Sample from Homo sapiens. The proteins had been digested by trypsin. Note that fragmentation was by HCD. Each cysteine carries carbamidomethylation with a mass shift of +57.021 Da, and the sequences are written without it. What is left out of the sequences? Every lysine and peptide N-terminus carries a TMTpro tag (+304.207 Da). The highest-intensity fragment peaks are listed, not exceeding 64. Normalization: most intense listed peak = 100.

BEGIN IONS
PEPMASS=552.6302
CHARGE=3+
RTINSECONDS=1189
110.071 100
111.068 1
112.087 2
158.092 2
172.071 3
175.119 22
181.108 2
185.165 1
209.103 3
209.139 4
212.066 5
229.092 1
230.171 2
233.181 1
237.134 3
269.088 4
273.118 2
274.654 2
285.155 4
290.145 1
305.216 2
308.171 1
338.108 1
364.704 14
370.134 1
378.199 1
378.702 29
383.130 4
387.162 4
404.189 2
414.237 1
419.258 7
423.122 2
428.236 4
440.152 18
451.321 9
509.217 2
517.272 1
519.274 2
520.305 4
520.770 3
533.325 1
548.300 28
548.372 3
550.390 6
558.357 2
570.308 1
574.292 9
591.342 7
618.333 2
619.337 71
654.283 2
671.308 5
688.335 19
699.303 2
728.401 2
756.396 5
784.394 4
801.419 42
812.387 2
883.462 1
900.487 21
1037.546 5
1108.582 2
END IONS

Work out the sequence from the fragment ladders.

The 3+ precursor ion, m/z 552.6302, has neutral mass 1654.869 Da.

y series | from C-terminus | start H2O + H+ (19.018):
y1 175.119: +156.101 = R
y2 290.145: +115.026 = D
y3 404.189: +114.044 = N
y4 517.272: +113.083 = L/I
y5 574.292: +57.020 = G
y6 688.335: +114.043 = N
y7 801.419: +113.084 = L/I
y8 900.487: +99.068 = V
y9 1037.546: +137.059 = H
y10 1108.582: +71.036 = A
Taking the last y ion from MH+ leaves 547.29 = possibly D + Q, or E + N, or G + W, after taking off the terminal +304.21 (order not shown)

b series | from N-terminus | start H+ (1.007):
b1 419.258: +418.251 = N with the terminal +304.21
b2 548.300: +129.042 = E
b3 619.337: +71.037 = A
b4 756.396: +137.059 = H

The matched peptide reads NEAHVLNGINDR and has a calculated mass of 1654.871 Da. The masses do not tell L from I, so that choice is not read from the ladders.

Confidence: near certain, 99%
Explained peaks: 175.119 is y1 | 290.145 is y2 | 404.189 is y3 | 517.272 is y4 | 574.292 is y5 | 688.335 is y6 | 801.419 is y7 | 900.487 is y8 | 1037.546 is y9 | 519.274 is y9^2 | 1108.582 is y10 | 419.258 is b1 | 548.300 is b2 | 619.337 is b3 | 756.396 is b4 | 378.702 is b4^2 | 428.236 is b5^2 | 570.308 is b8^2 | 158.092 is y1-NH3 | 273.118 is y2-NH3 | 387.162 is y3-NH3 | 671.308 is y6-NH3 | 784.394 is y7-NH3 | 883.462 is y8-NH3 | 618.333 is b9-NH3^2 | 520.305 is a2 | 591.342 is a3 | 728.401 is a4 | 172.071 is internal-NG | 181.108 is internal-AH-CO | 209.103 is internal-AH | 209.139 is internal-HV-CO | 237.134 is internal-HV | 285.155 is internal-LNG | 308.171 is internal-AHV | 110.071 is imm H | 112.087 is imm R-NH3 | 305.216 is intact tag